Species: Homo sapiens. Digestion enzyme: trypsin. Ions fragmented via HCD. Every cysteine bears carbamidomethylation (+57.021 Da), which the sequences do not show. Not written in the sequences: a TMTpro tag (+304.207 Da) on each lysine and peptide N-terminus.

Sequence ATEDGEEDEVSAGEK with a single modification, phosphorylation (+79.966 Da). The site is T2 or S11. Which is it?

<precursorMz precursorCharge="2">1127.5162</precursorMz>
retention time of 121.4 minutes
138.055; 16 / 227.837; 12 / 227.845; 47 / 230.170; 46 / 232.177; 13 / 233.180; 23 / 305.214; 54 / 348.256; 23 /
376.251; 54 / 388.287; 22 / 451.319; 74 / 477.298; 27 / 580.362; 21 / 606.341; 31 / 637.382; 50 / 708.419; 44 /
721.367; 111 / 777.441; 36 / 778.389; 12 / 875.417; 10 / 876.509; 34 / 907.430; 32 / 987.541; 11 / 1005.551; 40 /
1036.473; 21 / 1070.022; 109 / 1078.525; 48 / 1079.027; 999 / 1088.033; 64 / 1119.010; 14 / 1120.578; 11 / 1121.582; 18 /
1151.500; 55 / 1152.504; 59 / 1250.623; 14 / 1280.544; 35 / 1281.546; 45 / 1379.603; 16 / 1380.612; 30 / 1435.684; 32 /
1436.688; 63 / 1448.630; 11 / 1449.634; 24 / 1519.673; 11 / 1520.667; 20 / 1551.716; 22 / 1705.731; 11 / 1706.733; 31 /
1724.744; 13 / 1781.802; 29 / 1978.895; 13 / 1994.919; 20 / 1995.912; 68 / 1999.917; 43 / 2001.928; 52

Site: S11. Peptide: ATEDGEEDEVS(ph)AGEK. Ion evidence (b4 at 721.367, b8 at 1151.500 and b9 at 1280.544) fits S11, not T2.

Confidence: near certain
Ion assignments:
y1 +K 451.319
y2 +E 580.362
y3 +G 637.382
y4 +A 708.419
y5 +S(ph) 875.417
b1 +A 376.251
b2 +T 477.298
b3 +E 606.341
b4 +D 721.367
b5 +G 778.389
b6 +E 907.430
b7 +E 1036.473
b8 +D 1151.500
b9 +E 1280.544
b10 +V 1379.603
y5-H3PO4 777.441
y6-H3PO4 876.509
y7-H3PO4 1005.551
y8-H3PO4 1120.578
y11-H3PO4 1435.684
b11-H3PO4 1448.630
b12-H3PO4 1519.673
b14-H3PO4 1705.731
a1 348.256
precursor-H3PO4++ 1078.525
precursor-NH3++ 1119.010
tag ion 305.214
b8 13C 1152.504
b9 13C 1281.546
b12-H3PO4 13C 1520.667